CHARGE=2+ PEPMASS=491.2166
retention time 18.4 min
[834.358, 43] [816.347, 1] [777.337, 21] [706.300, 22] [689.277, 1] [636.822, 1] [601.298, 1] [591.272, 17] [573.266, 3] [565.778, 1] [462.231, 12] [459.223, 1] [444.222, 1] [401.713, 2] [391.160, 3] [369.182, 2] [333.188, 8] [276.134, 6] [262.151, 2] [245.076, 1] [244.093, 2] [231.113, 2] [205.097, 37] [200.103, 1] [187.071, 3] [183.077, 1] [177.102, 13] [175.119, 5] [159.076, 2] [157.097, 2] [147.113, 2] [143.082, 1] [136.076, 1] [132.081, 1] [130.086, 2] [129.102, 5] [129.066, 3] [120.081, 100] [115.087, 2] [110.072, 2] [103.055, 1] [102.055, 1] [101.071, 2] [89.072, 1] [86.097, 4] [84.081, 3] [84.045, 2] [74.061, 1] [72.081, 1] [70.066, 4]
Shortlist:
1) FGAEEDASR, 0.85
2) FGAEDEASR, 0.10
Calculated monoisotopic mass: 980.4199 Da
Error: -1.3 ppm
Backbone bonds with an ion: 6 of 8
Source protein: Ribonuclease E (rne, A0ABX6EJU7)
Precursor neutral mass: 980.419 Da
Order not fixed by the main ion series: E4-D6
Peak annotations under the best match: [(84.045, "imm(E-H2O)"), (101.071, "internal-GA-CO"), (102.055, "imm(E)"), (120.081, "imm(F)"), (129.066, "internal-GA"), (159.076, "internal-AS"), (175.119, "y1"), (177.102, "a2"), (187.071, "internal-DA"), (205.097, "b2"), (245.076, "internal-ED"), (262.151, "y2"), (276.134, "b3"), (333.188, "y3"), (689.277, "y6-NH3"), (706.300, "y6"), (777.337, "y7"), (816.347, "y8-H2O"), (834.358, "y8")]

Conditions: Material from Methylocystis hydrogenophila was analysed. Experimental condition: strain: SC2; material: cells. Digest: trypsin. Run on Q Exactive.